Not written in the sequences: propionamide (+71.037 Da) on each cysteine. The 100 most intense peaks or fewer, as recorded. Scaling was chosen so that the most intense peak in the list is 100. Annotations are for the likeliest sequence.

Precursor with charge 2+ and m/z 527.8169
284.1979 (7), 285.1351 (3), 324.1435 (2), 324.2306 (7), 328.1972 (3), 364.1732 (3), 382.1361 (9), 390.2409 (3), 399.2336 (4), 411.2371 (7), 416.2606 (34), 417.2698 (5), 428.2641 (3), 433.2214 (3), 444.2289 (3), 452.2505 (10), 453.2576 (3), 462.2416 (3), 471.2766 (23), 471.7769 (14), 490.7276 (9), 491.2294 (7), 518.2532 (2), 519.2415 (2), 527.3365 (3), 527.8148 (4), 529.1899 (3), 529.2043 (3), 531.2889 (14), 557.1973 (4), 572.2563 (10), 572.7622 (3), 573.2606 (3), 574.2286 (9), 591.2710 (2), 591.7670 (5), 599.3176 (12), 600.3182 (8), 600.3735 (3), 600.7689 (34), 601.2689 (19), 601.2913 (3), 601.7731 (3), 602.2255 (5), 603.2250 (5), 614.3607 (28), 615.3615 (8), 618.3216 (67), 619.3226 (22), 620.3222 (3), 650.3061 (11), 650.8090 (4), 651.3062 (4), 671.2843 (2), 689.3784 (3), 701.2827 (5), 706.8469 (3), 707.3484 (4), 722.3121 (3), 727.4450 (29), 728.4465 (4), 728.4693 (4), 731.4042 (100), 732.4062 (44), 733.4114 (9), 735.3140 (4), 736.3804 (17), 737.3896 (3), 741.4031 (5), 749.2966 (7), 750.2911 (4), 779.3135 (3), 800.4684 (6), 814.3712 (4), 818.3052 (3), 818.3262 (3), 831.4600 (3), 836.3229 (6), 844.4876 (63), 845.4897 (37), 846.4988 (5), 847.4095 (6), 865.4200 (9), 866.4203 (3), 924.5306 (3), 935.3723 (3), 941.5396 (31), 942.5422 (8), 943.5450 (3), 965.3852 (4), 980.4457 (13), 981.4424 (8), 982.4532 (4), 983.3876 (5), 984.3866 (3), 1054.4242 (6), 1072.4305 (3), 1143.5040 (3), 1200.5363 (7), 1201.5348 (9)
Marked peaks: 731.4042 -> y(7), 618.3216 -> y(6), 844.4876 -> y(8), 732.4062 -> y(7) M+1, 845.4897 -> y(8) M+1, 416.2606 -> y(4), 941.5396 -> y(9), 471.2766 -> y(9)++, 619.3226 -> y(6) M+1, 471.7769 -> y(9)++ M+1, 531.2889 -> y(5), 733.4114 -> y(7) M+2, 942.5422 -> y(9) M+1, 324.2306 -> b(3), 846.4988 -> y(8) M+2, 399.2336 -> y(4)-NH3, 527.8148 -> precursor++, 328.1972 -> y(3)-NH3, 601.2913 -> y(6)-NH3, 943.5450 -> y(9) M+2, 620.3222 -> y(6) M+2
Likeliest peptide: IPLISDAGLR, 99%
Modifications: none; Monoisotopic mass: 1053.6182 Da; Explained intensity: 51%; Protein: LETM1 domain-containing protein 1 (LETMD1, Q6P1Q0); Protein's organism: Homo sapiens; Stretches of unproven order: A7-R10

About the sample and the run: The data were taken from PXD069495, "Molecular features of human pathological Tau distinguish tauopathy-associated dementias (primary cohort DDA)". Source species: Homo sapiens. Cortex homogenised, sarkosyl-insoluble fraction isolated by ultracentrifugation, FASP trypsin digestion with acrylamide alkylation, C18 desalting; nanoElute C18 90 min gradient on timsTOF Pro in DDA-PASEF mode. Sample conditions: material: cerebral cortex; clinical group: chronic traumatic encephalopathy; extract: sarkosyl-insoluble fraction. Digestion was done with trypsin. Instrument used: timsTOF Pro.